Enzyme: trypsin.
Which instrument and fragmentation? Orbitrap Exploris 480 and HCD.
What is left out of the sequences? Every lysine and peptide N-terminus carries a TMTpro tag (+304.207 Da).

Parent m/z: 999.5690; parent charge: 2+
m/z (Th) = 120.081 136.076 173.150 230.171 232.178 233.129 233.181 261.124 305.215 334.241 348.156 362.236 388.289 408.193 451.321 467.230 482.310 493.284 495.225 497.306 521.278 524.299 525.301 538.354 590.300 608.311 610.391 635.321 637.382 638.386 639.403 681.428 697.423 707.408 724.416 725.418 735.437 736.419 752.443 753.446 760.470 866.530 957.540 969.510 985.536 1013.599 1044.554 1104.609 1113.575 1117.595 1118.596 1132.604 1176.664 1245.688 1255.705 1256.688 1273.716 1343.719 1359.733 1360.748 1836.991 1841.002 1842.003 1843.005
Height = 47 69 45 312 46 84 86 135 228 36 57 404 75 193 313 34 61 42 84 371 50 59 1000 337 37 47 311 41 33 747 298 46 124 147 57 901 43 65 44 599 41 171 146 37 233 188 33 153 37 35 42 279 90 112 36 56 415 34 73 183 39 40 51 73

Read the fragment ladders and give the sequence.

Converting the precursor at m/z 999.5690 (2+) to neutral mass gives 1997.123 Da.

y ladder as read from the C-terminus, with water plus a proton (19.018) as the base:
y1 451.321: +432.303 = K(+304.21)
y2 538.354: +87.033 = S
y3 639.403: +101.049 = T
y4 753.446: +114.043 = N
y5 866.530: +113.084 = L/I
y6 1013.599: +147.069 = F
y7 1176.664: +163.065 = Y
y8 1273.716: +97.052 = P
y9 1360.748: +87.032 = S
The gap from the last y ion to the whole peptide (MH+) is 637.38, which corresponds to an unread stretch

Take a proton (1.007) as the start and read the b series from the N-terminus:
b1 362.236: +361.229 = G with the terminal +304.21
b2 525.301: +163.065 = Y
b3 638.386: +113.085 = L/I
b4 725.418: +87.032 = S
b6 985.536: +260.118 = perhaps L/I + M(+15.99), or P + Y (order unknown)
b7 1132.604: +147.068 = F
b8 1245.688: +113.084 = L/I
b9 1359.733: +114.045 = N
Subtracting water and the last b ion from MH+: 620.39 = an unread stretch

Matched to GYISPYFINTSK, 1997.112 Da calc. Caveat: nothing in these steps tells L from I.

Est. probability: 0.99
Peak identities: F immonium at 120.081, Y immonium at 136.076, internal-PY-CO at 233.129, internal-PY at 261.124, intact tag at 305.215, a1 at 334.241, internal-SPY at 348.156, b1 at 362.236, internal-PYF at 408.193, y1 at 451.321, internal-SPYF at 495.225, a2 at 497.306, internal-PYFI at 521.278, b2 at 525.301, y2 at 538.354, a3 at 610.391, internal-PYFIN at 635.321, b3 at 638.386, y3 at 639.403, a4 at 697.423, b4-H2O at 707.408, b4 at 725.418, y4-H2O at 735.437, y4-NH3 at 736.419, y4 at 753.446, y5 at 866.530, a6 at 957.540, b6 at 985.536, y6 at 1013.599, a7 at 1104.609, b7 at 1132.604, y7 at 1176.664, b8 at 1245.688, y8-H2O at 1255.705, y8-NH3 at 1256.688, y8 at 1273.716, y9-NH3 at 1343.719, b9 at 1359.733, y9 at 1360.748